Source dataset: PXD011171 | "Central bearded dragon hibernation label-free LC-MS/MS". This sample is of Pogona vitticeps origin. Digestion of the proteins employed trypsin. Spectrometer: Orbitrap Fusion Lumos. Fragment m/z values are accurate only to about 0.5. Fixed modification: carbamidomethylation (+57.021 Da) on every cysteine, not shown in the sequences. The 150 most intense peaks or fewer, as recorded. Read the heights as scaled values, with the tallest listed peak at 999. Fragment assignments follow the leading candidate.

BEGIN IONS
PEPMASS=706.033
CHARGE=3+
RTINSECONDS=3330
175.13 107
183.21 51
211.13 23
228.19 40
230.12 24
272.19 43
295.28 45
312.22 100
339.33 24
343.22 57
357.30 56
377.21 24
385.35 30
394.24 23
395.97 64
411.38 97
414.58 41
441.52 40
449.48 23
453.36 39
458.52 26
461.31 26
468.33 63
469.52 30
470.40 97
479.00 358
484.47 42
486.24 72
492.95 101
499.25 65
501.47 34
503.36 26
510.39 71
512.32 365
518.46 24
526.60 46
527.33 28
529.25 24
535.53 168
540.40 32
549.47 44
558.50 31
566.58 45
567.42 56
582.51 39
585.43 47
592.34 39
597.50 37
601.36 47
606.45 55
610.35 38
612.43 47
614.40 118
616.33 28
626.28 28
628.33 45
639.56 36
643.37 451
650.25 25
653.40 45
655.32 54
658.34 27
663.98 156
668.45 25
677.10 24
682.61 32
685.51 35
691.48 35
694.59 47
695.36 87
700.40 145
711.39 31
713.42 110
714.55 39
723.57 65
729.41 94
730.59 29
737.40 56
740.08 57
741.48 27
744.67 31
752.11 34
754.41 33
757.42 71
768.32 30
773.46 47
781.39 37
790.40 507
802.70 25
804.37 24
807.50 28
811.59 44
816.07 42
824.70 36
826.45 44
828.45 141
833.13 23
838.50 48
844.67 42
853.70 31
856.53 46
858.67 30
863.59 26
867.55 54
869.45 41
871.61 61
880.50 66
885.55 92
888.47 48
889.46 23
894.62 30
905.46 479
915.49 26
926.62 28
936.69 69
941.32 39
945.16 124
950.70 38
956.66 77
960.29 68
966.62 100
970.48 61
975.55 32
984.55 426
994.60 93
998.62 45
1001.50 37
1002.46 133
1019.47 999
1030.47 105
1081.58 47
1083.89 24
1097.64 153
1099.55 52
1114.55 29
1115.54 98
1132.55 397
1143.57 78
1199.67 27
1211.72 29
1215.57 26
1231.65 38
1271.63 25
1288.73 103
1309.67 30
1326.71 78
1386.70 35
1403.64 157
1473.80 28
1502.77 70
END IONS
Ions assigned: 175.13 = y1 +R | 312.22 = y2 +H | 512.32 = y4 +TV | 643.37 = y5 +M | 790.40 = y6 +F | 905.46 = y7 +D | 1019.47 = y8 +N | 1132.55 = y9 +I | 1231.65 = y10 +V | 616.33 = y10++ | 1288.73 = y11 +G | 1403.64 = y12 +D | 1502.77 = y13 +V | 880.50 = y15++ +EK | 945.16 = y16++ +E | 994.60 = y17++ +V | 228.19 = b2 +KV | 486.24 = b4 +EE | 614.40 = b5 +K | 713.42 = b6 +V | 828.45 = b7 +D | 885.55 = b8 +G | 984.55 = b9 +V | 492.95 = b9++ | 1097.64 = b10 +I | 1211.72 = b11 +N | 1326.71 = b12 +D | 663.98 = b12++ | 1473.80 = b13 +F | 1001.50 = y8-H2O | 1002.46 = y8-NH3 | 1115.54 = y9-NH3 | 211.13 = b2-NH3 | 695.36 = b6-H2O | 966.62 = b9-H2O | 411.38 = y3 or y10+++ | 700.40 = p-H2O+++ | 714.55 = b6 iso1
Proposed sequence: KVEEKVDGVINDFMTVHR, probability 0.99
Elemental formula: C92H150N26O29S
Calculated monoisotopic mass: 2115.0783 Da
Intensity explained: 56%
Bonds covered: 16 of 17
Protein: Phospholipase A2 inhibitor alpha-like protein (LOC110083680, A0A6J0UB20)
Position in protein: 37-54